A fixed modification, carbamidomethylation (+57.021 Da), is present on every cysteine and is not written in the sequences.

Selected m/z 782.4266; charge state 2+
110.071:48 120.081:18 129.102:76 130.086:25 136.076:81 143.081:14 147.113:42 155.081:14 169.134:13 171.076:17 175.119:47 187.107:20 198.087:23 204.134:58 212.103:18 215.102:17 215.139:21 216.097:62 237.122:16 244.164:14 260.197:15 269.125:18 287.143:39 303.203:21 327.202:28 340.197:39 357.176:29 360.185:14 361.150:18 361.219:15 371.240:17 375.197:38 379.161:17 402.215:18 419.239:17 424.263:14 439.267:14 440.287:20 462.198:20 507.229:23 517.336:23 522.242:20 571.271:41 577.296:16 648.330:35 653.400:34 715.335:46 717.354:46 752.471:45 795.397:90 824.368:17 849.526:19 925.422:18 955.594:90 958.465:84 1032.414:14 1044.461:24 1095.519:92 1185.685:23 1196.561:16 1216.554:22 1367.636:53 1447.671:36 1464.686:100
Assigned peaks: 147.113 y1 +K, 204.134 y2 +G, 303.203 y3 +V, 517.336 y5 +TL, 955.594 y9, 1185.685 y11 +TE, 216.097 b2 +NT, 379.161 b3 +Y, 129.102 y1-18, 130.086 y1-17, 187.107 y2-17, 198.087 b2-18, 361.150 b3-18, 462.198 b4-18, 340.197 internal PNK, 439.267 internal PNKV, 653.400 internal PNKVTL, 136.076 Imm-Y
Best candidate: NTYTEPNKVTLVGK - very likely, 90%
PTMs: none; Molecular formula: C69H114N18O23; Calculated monoisotopic mass: 1562.8304 Da; Intensity explained: 33%; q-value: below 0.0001; Observed mass: 1562.839 Da; Residues the ladder does not order: N1-T2, T4-E5, P6-V9, T10-L11

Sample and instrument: In terms of species, the sample is from Schistosoma mansoni. Protein digestion was performed with trypsin.